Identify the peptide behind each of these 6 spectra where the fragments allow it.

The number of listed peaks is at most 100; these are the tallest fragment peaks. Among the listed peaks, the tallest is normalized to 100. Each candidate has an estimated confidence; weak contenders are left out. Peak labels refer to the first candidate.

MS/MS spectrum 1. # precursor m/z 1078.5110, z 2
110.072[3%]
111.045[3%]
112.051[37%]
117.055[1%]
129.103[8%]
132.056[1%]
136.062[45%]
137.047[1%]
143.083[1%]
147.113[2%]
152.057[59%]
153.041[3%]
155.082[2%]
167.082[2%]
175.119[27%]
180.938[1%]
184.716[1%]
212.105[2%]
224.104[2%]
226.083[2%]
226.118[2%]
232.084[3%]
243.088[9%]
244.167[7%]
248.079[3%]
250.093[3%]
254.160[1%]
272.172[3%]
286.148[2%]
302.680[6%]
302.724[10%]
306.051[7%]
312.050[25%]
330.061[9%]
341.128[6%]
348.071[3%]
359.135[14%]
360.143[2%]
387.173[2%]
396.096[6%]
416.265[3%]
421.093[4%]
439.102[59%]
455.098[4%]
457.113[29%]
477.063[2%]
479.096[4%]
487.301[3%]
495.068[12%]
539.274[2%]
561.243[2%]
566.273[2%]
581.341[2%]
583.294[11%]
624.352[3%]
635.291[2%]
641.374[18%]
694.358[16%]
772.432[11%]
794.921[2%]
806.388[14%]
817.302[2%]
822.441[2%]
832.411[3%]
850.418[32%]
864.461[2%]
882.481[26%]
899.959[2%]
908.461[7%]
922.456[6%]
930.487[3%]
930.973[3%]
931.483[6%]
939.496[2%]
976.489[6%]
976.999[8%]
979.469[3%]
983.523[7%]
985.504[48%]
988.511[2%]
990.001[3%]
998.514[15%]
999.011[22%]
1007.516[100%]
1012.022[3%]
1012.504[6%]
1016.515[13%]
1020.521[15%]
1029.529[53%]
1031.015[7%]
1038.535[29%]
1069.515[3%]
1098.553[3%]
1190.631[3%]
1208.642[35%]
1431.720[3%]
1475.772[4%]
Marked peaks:
y1	175.12
y3	416.27
y4	487.30
y6	641.37
y9	882.48
y10	983.52
y12	1208.64
y17++	922.46
y18++	979.47
b5	583.29
y2-NH3	286.15
y6-NH3	624.35
y9-H2O	864.46
y12-H2O	1190.63
y15-H3PO4	1475.77
y18-H3PO4++	930.49
b5-NH3	566.27
b8-H3PO4	850.42
precursor-H3PO4++	1029.53
precursor-H2O++	1069.52
PGA internal	226.12
Likeliest peptide: TPNNRPTS[Phospho]PQTPGSPGALQR [95%]
Modifications: phosphorylation on S8
Monoisotopic mass: 2155.0171 Da
Protein match: Uncharacterized protein (NCU07003, Q7SAE8)
Neutral mass: 2155.007 Da

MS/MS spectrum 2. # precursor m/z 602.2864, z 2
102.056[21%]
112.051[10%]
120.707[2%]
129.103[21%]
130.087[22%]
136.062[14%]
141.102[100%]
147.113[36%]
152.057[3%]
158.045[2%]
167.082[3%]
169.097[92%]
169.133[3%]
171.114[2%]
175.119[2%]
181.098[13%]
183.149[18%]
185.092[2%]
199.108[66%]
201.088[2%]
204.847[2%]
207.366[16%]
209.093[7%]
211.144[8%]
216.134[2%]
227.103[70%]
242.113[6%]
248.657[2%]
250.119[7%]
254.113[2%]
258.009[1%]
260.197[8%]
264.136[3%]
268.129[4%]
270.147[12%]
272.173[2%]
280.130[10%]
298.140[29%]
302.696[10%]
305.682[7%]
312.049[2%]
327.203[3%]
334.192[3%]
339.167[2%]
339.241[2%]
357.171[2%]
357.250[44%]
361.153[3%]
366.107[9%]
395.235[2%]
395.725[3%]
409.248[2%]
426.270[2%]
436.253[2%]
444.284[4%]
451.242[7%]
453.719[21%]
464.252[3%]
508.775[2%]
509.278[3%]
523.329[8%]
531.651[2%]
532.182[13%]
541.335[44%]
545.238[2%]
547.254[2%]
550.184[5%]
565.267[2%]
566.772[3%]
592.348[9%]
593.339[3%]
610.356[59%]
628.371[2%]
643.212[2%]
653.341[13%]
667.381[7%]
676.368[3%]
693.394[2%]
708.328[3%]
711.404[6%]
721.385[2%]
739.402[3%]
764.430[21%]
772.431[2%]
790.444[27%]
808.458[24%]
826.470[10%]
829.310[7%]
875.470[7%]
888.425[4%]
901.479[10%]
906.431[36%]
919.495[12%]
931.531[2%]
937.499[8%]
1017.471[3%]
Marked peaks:
y1	147.11
y2	260.20
y3	357.25
y4	444.28
y5	541.34
y6	708.33
y8	906.43
y8++	453.72
y10++	566.77
b2	169.10
b3	298.14
y1-H2O	129.10
y1-NH3	130.09
y3-H2O	339.24
y4-H2O	426.27
y5-H2O	523.33
y6-H3PO4	610.36
y6-H3PO4++	305.68
y7-H3PO4	711.40
y8-H3PO4	808.46
y8-H2O	888.43
y9-H3PO4	937.50
y9-H2O	1017.47
b3-H2O	280.13
b6-H3PO4	565.27
b8-H2O	829.31
a2	141.10
a3	270.15
PS-H2O internal	167.08
PT-CO internal	171.11
PT-H2O internal	181.10
PI-CO internal	183.15
PS internal	185.09
PT internal	199.11
PE-H2O internal	209.09
PI internal	211.14
PE internal	227.10
PTS[Phospho] internal	366.11
immonium E	102.06
Likeliest peptide: APEPTS[Phospho]PSPIK [99%]
Modifications: phosphorylation on S6
Monoisotopic mass: 1202.5584 Da
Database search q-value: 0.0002
Protein match: RanBD1 domain-containing protein (NCU06644, Q1K6W4)
Neutral mass: 1202.558 Da

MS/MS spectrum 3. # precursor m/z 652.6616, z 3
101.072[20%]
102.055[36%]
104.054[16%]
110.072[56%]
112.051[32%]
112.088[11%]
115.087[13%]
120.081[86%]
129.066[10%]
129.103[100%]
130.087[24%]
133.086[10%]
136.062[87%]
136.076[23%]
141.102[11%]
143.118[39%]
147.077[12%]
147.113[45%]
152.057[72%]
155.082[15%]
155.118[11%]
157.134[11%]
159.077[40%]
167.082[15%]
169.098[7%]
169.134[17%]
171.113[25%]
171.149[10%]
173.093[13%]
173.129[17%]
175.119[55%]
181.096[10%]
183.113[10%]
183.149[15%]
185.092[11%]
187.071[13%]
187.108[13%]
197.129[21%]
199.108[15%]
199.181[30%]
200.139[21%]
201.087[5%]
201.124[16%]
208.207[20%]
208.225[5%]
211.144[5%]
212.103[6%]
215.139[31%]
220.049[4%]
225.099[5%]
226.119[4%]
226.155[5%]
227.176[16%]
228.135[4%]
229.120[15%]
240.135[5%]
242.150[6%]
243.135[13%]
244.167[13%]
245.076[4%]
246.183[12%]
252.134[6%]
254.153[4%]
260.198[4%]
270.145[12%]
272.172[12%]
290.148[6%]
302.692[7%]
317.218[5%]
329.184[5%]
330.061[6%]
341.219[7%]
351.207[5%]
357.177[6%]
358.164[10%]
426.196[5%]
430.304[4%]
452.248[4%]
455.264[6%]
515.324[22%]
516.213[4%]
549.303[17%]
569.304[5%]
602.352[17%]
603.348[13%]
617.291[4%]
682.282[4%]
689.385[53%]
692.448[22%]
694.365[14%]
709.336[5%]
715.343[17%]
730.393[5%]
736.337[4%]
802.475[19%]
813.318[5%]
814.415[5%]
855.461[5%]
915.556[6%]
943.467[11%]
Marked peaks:
y1	147.11
y2	246.18
y3	317.22
y5	515.32
y6	602.35
y7	689.39
y8	802.48
y9	915.56
b2	200.14
b6	682.28
b7	813.32
y1-H2O	129.10
y1-NH3	130.09
y4-NH3++	201.12
b2-NH3	183.11
b3-NH3	270.15
b7-H3PO4	715.34
b8-H3PO4	814.42
b9-H3PO4	943.47
immonium E	102.06
immonium M	104.05
Likeliest peptide: AKSLS[Phospho]DMVELISSPTAVK [50%]; AKS[Phospho]LSDMVELISSPTAVK [50%]
Protein match: Uncharacterized protein (NCU00003, Q7RYA2)
Neutral mass: 1954.963 Da

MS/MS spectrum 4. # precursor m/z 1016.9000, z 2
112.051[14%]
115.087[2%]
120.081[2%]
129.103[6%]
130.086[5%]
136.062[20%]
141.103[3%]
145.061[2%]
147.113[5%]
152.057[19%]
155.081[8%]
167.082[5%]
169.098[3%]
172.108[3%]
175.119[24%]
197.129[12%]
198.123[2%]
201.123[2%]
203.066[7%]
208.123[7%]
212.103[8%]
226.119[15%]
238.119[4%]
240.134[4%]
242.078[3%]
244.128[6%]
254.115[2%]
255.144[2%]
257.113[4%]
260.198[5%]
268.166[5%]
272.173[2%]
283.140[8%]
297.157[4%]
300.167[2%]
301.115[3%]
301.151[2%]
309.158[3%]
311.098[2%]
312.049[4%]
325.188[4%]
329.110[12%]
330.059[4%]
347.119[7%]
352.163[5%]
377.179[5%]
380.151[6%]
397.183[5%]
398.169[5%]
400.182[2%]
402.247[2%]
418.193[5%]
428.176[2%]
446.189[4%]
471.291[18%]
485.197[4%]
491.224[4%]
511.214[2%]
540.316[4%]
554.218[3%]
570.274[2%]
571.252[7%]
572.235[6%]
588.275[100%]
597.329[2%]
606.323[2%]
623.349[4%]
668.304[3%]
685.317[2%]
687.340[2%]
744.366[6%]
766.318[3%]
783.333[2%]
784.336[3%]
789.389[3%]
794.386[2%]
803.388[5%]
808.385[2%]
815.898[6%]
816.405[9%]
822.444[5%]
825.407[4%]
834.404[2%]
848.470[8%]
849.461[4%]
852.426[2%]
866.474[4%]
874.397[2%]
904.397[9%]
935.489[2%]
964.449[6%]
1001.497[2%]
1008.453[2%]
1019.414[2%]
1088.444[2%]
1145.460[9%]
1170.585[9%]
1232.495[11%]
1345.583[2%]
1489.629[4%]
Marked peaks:
y1	175.12
y3	377.18
y4	491.22
y5	588.28
y6	687.34
y7	744.37
y8	904.40
y9	1019.41
b2	203.07
b4	347.12
b5	446.19
y5-NH3	571.25
y10-H3PO4	1088.44
y11-H3PO4	1145.46
y12-H3PO4	1232.50
y13-H3PO4	1345.58
y15-H3PO4	1489.63
b4-H2O	329.11
b5-H2O	428.18
b6-H2O	485.20
b7-H2O	572.24
b8-H2O	685.32
a5	418.19
SGV-H2O internal	226.12
SGV internal	244.13
SGVG internal	301.15
Likeliest peptide: SDSGVGSLSGS[Phospho]DC[Carbamidomethyl]GVPNSDR [90%]; SDSGVGSLS[Phospho]GSDC[Carbamidomethyl]GVPNSDR [5%]
Modifications: phosphorylation on S11 and carbamidomethylation on C13
Monoisotopic mass: 2031.7841 Da
Protein match: Uncharacterized protein (NCU03433, Q1K5B8)
Neutral mass: 2031.785 Da

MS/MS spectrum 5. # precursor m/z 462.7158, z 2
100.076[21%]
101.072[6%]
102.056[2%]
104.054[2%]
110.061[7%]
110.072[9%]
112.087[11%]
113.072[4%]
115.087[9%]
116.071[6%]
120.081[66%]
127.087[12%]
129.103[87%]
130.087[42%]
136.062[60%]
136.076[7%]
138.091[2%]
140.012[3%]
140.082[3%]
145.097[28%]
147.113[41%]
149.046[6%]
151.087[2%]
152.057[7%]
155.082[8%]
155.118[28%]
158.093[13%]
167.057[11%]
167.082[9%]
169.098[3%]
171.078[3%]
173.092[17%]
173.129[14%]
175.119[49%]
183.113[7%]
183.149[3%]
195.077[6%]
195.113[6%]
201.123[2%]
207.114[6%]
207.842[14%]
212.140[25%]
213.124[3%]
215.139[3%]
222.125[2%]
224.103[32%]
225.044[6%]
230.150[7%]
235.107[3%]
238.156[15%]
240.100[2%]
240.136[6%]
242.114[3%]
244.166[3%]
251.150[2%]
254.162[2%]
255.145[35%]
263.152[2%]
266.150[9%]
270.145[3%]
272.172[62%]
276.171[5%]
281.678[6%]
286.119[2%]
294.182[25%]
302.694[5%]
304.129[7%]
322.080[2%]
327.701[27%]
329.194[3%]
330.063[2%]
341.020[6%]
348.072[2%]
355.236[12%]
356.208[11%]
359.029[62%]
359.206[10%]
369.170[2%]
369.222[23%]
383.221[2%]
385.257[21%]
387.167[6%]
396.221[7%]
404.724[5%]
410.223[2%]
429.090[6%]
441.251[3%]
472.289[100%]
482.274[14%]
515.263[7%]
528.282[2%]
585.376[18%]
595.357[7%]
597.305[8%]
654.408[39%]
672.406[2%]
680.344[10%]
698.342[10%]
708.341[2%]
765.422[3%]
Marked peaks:
y1	147.11
y2	294.18
y3	441.25
y4	528.28
b2	230.15
y1-H2O	129.10
y1-NH3	130.09
y2-H2O	276.17
y5-H3PO4	597.31
b2-H2O	212.14
b2-NH3	213.12
b6-H3PO4	680.34
immonium F	120.08
Likeliest peptide: KTS[Phospho]SFFK [95%]
Modifications: phosphorylation on S3
Monoisotopic mass: 923.4154 Da
Protein match: Sec7 domain-containing protein (NCU02347, Q7S408)
Neutral mass: 923.417 Da

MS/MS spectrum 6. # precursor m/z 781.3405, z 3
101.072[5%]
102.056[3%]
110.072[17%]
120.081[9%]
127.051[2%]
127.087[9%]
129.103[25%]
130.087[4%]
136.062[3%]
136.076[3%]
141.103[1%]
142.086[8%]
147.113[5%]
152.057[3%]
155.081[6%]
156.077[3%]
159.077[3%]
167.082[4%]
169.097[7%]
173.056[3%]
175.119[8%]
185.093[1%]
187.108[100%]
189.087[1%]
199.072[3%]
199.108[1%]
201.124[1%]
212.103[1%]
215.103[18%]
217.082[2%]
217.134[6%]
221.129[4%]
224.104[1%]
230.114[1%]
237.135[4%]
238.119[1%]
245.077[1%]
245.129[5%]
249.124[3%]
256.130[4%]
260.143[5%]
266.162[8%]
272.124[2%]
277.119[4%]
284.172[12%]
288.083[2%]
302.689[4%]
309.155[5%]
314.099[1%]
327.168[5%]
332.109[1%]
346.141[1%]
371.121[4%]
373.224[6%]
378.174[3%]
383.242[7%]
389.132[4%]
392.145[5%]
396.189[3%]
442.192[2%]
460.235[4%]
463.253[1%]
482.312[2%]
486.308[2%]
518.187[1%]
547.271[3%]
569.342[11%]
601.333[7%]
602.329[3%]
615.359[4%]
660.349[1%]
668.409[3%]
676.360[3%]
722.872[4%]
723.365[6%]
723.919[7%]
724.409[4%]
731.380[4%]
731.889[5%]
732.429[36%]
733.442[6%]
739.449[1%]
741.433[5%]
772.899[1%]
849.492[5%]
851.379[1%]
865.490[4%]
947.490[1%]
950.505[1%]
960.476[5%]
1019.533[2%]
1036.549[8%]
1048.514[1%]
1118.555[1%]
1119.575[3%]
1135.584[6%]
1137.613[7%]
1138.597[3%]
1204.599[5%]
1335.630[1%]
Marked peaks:
y1	147.11
y2	284.17
y3	383.24
y4	482.31
y5	569.34
y6	668.41
y7	739.45
b2	215.10
b3	272.12
y1-H2O	129.10
y1-NH3	130.09
y2-H2O	266.16
y9-H3PO4	865.49
y11-H3PO4	1036.55
y12-H3PO4	1137.61
a2	187.11
GDD internal	288.08
DDT-H2O internal	314.10
DDT internal	332.11
GDDT internal	389.13
FED internal	392.15
immonium E	102.06
immonium H	110.07
immonium F	120.08
Likeliest peptide: DVGDDTFEDLTGNGS[Phospho]AVSVVHK [95%]
Modifications: phosphorylation on S15
Monoisotopic mass: 2341.0111 Da
Protein match: non-specific serine/threonine protein kinase (dbf2, Q7SFS8)
Neutral mass: 2341.000 Da

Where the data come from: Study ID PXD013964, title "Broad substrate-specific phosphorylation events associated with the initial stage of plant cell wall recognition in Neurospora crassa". The origin of the sample is Neurospora crassa. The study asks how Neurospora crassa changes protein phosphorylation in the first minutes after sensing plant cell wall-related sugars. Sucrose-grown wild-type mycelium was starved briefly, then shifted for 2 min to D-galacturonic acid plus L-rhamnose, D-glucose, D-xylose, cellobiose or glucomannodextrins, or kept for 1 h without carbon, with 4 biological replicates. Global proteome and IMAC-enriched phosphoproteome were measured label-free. Digestion protease: trypsin. Analysis was carried out on Q Exactive.